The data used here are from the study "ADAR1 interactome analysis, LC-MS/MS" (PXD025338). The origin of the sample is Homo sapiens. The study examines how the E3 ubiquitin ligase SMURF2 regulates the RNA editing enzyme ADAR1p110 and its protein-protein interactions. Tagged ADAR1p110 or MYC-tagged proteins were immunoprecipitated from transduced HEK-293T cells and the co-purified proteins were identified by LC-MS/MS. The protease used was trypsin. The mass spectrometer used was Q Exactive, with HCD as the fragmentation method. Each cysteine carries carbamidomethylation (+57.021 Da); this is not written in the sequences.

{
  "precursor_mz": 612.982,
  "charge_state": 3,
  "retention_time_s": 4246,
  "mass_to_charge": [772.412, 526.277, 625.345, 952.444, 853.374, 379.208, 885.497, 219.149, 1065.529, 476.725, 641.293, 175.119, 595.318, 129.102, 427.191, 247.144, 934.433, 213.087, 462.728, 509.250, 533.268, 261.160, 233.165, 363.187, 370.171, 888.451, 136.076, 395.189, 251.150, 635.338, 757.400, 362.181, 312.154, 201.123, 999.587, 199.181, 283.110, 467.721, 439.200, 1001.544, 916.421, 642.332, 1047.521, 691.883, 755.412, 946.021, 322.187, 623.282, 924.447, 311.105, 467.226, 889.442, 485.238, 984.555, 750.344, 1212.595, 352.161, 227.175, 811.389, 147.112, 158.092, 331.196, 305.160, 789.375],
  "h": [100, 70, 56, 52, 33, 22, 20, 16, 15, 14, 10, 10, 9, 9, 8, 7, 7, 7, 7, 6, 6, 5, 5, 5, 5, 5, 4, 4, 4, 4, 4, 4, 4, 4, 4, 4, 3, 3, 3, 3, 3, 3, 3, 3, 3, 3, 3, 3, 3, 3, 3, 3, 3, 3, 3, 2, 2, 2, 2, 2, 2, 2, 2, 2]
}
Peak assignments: {"175.119": "y(1) +R", "322.187": "y(2) +F", "379.208": "y(3) +G", "526.277": "y(4) +F", "625.345": "y(5) +V", "772.412": "y(6) +F", "885.497": "y(7) +I", "311.105": "b(2) +M(ox)Y", "439.200": "b(3) +K", "641.293": "b(5) +TT", "853.374": "b(7) +PD", "427.191": "b(7)^2", "952.444": "b(8) +V", "476.725": "b(8)^2", "1065.529": "b(9) +I", "533.268": "b(9)^2", "1212.595": "b(10) +F", "158.092": "y(1)-NH3", "305.160": "y(2)-NH3", "362.181": "y(3)-NH3", "509.250": "y(4)-NH3", "755.412": "y(13)-NH3^2", "623.282": "b(5)-H2O", "789.375": "b(7)-CH4SO", "888.451": "b(8)-CH4SO", "934.433": "b(8)-H2O", "467.721": "b(8)-H2O^2", "1047.521": "b(9)-H2O", "283.110": "a(2)", "924.447": "a(8)", "213.087": "int PD", "219.149": "int FV-CO", "233.165": "int IF-CO", "247.144": "int FV", "261.160": "int IF", "312.154": "int PDV", "331.196": "int KTT", "136.076": "imm(Y)"}
What it could be:
- M(ox)YKTTPDVIFVFGFR (0.99)
Modifications: oxidation on M1
Molecular formula: C88H129N19O22S
Intensity explained: 84%
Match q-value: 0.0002
Species: Homo sapiens
Observed mass: 1835.924 Da